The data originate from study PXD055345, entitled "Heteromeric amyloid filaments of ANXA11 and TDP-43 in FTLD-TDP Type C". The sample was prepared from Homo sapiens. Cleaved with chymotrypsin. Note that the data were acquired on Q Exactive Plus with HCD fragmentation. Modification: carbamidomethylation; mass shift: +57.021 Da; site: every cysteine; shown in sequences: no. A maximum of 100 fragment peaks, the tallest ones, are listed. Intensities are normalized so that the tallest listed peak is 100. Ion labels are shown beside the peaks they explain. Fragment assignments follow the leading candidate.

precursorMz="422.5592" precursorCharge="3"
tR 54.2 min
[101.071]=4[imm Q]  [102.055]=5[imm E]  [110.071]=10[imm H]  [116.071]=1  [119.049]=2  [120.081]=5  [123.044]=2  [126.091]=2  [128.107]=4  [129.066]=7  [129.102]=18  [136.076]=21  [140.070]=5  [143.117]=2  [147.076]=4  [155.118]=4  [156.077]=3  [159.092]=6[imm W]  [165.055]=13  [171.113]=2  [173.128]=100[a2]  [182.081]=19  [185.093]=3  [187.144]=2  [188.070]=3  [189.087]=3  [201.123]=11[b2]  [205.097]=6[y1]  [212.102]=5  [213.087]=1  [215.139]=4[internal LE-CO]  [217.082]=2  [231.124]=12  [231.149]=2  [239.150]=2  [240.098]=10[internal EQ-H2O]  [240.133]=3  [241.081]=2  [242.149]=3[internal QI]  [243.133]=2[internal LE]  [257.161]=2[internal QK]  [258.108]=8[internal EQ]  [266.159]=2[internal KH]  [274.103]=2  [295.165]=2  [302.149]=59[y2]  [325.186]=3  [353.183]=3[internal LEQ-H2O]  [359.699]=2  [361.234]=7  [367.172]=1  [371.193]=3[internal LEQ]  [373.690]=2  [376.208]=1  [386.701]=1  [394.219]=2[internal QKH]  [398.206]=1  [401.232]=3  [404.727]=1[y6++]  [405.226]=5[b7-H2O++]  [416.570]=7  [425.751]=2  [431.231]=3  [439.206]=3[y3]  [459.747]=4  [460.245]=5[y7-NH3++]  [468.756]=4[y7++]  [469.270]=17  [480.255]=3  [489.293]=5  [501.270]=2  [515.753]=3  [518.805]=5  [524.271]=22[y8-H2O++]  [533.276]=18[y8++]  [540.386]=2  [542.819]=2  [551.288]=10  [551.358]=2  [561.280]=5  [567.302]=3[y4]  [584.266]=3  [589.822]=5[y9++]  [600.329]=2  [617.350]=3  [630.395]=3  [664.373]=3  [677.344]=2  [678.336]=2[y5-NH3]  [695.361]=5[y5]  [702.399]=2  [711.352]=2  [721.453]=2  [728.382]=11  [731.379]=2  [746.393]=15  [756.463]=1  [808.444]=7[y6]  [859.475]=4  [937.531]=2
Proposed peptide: SLEQIQKHPW [0.99]
Elemental formula: C58H88N16O16
Precursor mass error: -0.5 ppm
Intensity explained: 51%
Cleavages seen: 9 of 9
Source protein: Serine/threonine-protein kinase BRSK1 (BRSK1, Q8TDC3)
Protein positions: 275-284
Protein's organism: Homo sapiens
Observed mass: 1264.656 Da